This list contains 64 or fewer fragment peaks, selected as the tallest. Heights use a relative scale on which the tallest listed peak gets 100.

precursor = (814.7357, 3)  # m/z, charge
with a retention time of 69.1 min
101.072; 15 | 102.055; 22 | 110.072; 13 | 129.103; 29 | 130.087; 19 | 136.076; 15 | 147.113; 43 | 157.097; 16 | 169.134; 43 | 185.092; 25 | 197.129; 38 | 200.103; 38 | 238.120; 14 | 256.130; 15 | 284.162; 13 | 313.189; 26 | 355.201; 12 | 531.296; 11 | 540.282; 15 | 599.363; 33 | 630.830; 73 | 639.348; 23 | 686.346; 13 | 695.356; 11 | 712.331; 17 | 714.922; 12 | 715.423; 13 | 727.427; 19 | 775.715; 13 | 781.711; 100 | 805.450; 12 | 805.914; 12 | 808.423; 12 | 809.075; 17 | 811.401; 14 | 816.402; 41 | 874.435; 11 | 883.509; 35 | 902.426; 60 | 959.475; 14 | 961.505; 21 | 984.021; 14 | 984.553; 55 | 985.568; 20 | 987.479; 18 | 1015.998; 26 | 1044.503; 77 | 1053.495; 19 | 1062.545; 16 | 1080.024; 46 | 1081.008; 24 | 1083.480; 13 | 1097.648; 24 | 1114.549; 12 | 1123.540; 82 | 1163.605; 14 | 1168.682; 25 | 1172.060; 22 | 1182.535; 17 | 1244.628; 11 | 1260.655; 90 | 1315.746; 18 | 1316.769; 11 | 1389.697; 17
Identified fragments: 147.113 (y1), 961.505 (y8), 1062.545 (y9), 1163.605 (y10), 1260.655 (y11), 630.830 (y11²⁺), 1389.697 (y12), 695.356 (y12²⁺), 816.402 (y15²⁺), 902.426 (y17²⁺), 987.479 (y19²⁺), 1015.998 (y20²⁺), 1044.503 (y21²⁺), 1080.024 (y22²⁺), 1123.540 (y23²⁺), 1172.060 (y24²⁺), 781.711 (y24³⁺), 197.129 (b2), 284.162 (b3), 355.201 (b4), 639.348 (b8), 811.401 (b10), 1053.495 (b13), 1182.535 (b14), 129.103 (y1-H2O), 130.087 (y1-NH3), 686.346 (y12-H2O²⁺), 1114.549 (y23-H2O²⁺), 1083.480 (b23-NH3²⁺), 169.134 (a2), 157.097 (int. PS-CO), 185.092 (int. PS), 238.120 (int. PSA-H2O), 256.130 (int. PSA), 101.072 (imm Q), 102.055 (imm E)
Call: VPSAGGGIGDGGQEPTTGNWRGMLK (secure)
Elemental formula: C103H164N32O35S
Monoisotopic mass: 2441.1758 Da
From protein: Dynamin-1-like protein (Dnm1l, Q8K1M6)
Precursor neutral mass: 2441.185 Da
Likely also present: AQLFALTGVQPARQK/2 at m/z 814.47, with 200.103 (b2), 313.189 (b3), 531.296 (b5), 599.363 (y5), 727.427 (y6), 883.509 (y8), 1097.648 (y10), 1168.682 (y11), 1315.746 (y12)

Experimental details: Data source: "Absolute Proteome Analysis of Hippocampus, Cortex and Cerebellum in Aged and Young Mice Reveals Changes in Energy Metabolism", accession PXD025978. The analysed material came from Mus musculus. Experimental condition: strain: C57BL/10J; extract: SDS lysate, MED FASP LysC and trypsin digest. Protease for the digest: trypsin. Spectra were acquired by HCD fragmentation; the instrument was Q Exactive HF.